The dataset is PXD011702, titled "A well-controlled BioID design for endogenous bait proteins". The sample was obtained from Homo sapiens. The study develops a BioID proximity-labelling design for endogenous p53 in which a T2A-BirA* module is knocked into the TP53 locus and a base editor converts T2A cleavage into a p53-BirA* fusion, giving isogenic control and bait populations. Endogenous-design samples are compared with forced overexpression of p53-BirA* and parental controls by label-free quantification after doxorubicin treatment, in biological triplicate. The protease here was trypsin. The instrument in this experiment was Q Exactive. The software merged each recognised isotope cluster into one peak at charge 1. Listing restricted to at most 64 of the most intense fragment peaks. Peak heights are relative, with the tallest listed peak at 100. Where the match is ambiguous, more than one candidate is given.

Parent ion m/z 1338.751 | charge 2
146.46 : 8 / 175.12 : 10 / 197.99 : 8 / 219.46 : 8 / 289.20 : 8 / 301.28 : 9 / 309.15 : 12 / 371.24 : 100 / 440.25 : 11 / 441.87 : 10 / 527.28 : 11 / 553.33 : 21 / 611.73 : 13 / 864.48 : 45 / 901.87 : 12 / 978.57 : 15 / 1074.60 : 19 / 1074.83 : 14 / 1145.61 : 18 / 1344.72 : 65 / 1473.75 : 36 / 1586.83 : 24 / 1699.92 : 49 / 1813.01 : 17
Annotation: 175.12 is y1, 371.24 is y3, 1074.60 is y10, 1145.61 is y11, 1344.72 is y13, 1473.75 is y14, 1586.83 is y15, 1699.92 is y16, 1813.01 is y17, 864.48 is b9, 553.33 is internal PGTALI
Putative peptide: (-17.03)-QLLSPGTALILLEAQAASGFLLDPVR
Match confidence: 90%
Chemical formula: C123H202N30O36
Calculated mass: 2675.4898 Da
Share of listed intensity explained: 74%
Cleavages seen: 9 of 25
From protein: Plectin (PLEC, Q15149)
Location: 2856-2881